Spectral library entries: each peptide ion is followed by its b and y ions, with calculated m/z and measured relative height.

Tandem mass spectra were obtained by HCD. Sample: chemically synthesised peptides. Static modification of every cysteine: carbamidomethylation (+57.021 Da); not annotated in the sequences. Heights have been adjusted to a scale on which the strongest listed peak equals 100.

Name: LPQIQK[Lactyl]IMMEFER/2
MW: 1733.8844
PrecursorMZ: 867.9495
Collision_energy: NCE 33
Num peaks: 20
175.119 86 y1
211.144 36 b2
304.162 43 y2
339.203 100 b3
451.230 27 y3
452.287 17 b4
580.273 17 y4
580.345 15 b5
711.313 31 y5
780.461 19 b6
780.894 3 b12 2+
811.407 7 y12 2+
842.354 67 y6
893.545 5 b7
955.438 68 y7
1155.554 47 y8
1283.612 70 y9
1396.696 41 y10
1431.737 4 b11
1524.755 10 y11

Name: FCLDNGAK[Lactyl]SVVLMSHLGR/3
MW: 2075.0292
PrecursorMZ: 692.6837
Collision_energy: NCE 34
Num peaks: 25
175.119 31 y1
232.140 20 y2
241.645 4 y4 2+
285.161 3 y5 2+
345.224 14 y3
350.682 11 y6 2+
407.224 8 y7 2+
456.758 5 y8 2+
482.283 21 y4
549.808 8 y10 2+
569.315 56 y5
649.866 5 y11 2+
685.385 4 y12 2+
700.356 73 y6
713.895 11 y13 2+
770.917 7 y14 2+
813.440 93 y7
828.430 11 y15 2+
884.972 13 y16 2+
912.508 100 y8
1011.577 35 y9
1098.609 97 y10
1298.725 28 y11
1369.762 6 y12
1426.783 5 y13

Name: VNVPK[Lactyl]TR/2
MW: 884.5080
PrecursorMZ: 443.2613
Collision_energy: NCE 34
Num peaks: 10
175.119 5 y1
214.119 56 b2
276.167 3 y2
287.171 14 y4 2+
313.187 2 b3
336.706 1 y5 2+
476.283 8 y3
573.336 100 y4
672.404 21 y5
786.447 13 y6

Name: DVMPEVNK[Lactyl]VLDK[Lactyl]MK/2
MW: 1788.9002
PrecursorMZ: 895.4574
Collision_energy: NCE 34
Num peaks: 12
147.113 56 y1
215.103 100 b2
278.153 29 y2
478.269 42 y3
593.296 70 y4
706.380 68 y5
722.889 67 y11 2+
805.449 54 y6
1119.608 81 y8
1218.676 49 y9
1347.719 32 y10
1444.772 88 y11

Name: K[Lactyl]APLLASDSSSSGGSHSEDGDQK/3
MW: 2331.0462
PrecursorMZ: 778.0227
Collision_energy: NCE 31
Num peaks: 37
147.113 23 y1
272.160 97 b2
275.171 69 y2
333.713 2 b6 2+
369.213 22 b3
390.198 1 y3
447.220 24 y4
458.194 2 y8 2+
482.297 13 b4
501.710 3 y9 2+
562.247 12 y5
565.290 6 b11 2+
595.381 16 b5
645.763 11 y13 2+
666.419 4 b6
689.279 8 y14 2+
691.289 12 y6
709.344 3 b15 2+
732.795 18 y15 2+
777.873 22 b16 2+
790.309 5 y16 2+
833.825 51 y17 2+
869.343 33 y18 2+
915.380 7 y8
925.885 55 y19 2+
982.427 19 y20 2+
1030.954 100 y21 2+
1042.542 1 b10
1059.434 5 y10
1116.455 12 y11
1203.487 8 y12
1216.606 3 b12
1290.519 20 y13
1377.551 4 y14
1666.642 9 y17
1737.679 7 y18
1850.763 1 y19

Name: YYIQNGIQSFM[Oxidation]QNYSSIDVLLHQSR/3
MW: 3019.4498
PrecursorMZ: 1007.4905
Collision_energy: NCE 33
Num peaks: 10
175.119 55 y1
327.134 82 b2
390.210 46 y3
527.268 53 y4
640.353 34 y5
753.437 24 y6
852.505 100 y7
967.532 82 y8
1254.680 72 y11
1417.743 55 y12